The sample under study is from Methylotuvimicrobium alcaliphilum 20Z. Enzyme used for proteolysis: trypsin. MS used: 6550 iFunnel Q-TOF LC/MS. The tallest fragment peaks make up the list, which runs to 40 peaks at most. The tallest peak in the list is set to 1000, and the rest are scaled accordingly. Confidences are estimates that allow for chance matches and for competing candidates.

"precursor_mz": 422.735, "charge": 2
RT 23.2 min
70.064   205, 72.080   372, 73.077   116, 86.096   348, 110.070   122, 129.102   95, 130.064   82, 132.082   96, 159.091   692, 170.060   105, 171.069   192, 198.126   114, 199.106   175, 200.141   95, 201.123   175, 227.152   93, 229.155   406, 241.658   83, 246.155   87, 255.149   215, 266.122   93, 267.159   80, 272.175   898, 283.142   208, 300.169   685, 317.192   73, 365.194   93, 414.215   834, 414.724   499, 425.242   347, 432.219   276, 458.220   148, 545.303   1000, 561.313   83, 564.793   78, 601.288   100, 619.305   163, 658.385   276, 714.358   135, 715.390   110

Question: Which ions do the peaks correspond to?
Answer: 246.16 = y2; 317.19 = y3; 432.22 = y4; 545.30 = y5; 658.39 = y6; 300.17 = b2; 272.18 = a2; 86.10 = L/I immonium; 159.09 = W immonium

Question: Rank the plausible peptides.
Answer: WLIDAAR
How sure: 99%

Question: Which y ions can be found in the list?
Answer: y2, y3, y4, y5 and y6.